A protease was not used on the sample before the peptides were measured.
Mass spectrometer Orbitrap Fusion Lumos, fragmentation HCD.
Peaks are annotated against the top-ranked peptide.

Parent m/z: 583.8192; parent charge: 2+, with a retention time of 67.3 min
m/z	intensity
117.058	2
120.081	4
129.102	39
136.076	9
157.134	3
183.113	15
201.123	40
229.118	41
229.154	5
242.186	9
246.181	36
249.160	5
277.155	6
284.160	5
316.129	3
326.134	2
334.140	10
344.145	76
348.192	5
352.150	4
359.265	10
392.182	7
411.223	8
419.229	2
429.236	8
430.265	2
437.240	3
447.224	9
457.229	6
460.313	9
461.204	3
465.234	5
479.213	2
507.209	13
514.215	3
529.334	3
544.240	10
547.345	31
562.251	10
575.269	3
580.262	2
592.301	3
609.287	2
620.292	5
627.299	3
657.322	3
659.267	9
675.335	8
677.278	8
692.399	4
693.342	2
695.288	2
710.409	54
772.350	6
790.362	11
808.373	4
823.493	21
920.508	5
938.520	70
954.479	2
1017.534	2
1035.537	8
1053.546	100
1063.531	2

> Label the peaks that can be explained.
y_2 = 246.18, y_3 = 359.27, y_4 = 460.31, y_5 = 547.35, y_6 = 710.41, y_7 = 823.49, y_8 = 938.52, y_9 = 1053.55, b_2 = 229.12, b_3 = 344.15, b_4 = 457.23, b_5 = 620.29, b_7 = 808.37, y_2-NH3 = 229.15, y_5-H2O = 529.33, y_6-H2O = 692.40, y_8-H2O = 920.51, y_9-H2O = 1035.54, b_3-H2O = 326.13, b_7-H2O = 790.36, a_2 = 201.12, a_4 = 429.24, a_5 = 592.30, internal IK = 242.19, internal LY-CO = 249.16, internal LY = 277.16, internal YST-H2O = 334.14, internal YST = 352.15, internal DLY = 392.18, internal STIK = 430.27, internal LYST = 465.23, internal DLYS = 479.21, internal DDLY = 507.21, imm. Y = 136.08

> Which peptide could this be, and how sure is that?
{"IDDLYSTIKV": 0.99}

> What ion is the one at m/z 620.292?
m/z: 620.292 | Ion: b_5 | Description: the first 5 residues (IDDLY), charge 1+

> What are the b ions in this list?
b2, b3, b4, b5 and b7.

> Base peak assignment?
m/z 1053.546 is identified as y_9, representing the last 9 residues (DDLYSTIKV), charge 1+.